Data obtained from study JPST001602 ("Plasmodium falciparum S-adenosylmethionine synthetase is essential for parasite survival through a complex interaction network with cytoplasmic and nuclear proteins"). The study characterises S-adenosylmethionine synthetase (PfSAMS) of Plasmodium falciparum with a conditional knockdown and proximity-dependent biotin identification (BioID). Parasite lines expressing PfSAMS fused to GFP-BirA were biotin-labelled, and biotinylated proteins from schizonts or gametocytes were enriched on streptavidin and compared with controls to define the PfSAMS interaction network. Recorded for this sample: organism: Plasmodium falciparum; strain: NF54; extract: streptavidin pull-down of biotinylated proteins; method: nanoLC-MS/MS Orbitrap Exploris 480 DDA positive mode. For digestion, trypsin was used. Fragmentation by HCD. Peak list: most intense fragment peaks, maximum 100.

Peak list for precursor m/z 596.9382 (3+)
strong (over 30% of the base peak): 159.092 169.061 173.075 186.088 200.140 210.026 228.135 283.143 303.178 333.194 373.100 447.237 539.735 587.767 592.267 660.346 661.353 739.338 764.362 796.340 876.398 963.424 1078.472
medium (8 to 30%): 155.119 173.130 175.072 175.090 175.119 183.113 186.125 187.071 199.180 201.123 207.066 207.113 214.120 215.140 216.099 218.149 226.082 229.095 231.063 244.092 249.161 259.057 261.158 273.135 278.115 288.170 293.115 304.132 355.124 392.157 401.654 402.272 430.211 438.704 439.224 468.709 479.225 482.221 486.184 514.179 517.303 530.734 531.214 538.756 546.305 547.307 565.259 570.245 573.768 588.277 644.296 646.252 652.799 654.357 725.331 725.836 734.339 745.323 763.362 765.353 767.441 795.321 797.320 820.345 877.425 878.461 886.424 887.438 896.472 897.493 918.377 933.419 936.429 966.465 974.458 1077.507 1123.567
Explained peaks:
- 303.178: y2+
- 963.424: y8+
- 876.398: y7+
- 739.338: y6+
- 592.267: y5+
- 652.799: y11++
- 734.339: y12++
- 175.072: b2+
- 175.119: y1+
- 304.132: b3-H2O+
- 482.221: y8++
- 644.296: y11-NH3++
- 538.756: y9++
- 725.836: y12-H2O++ M+1
- 725.331: y12-H2O++
- 438.704: y7++
First choice: SSFYNNLSHFSSDQR (99%)
Mods: none
Calculated monoisotopic mass: 1787.7863 Da
Mass error: +3.6 ppm
Bond coverage: 10 of 14
Residues the ladder does not order: S11-D13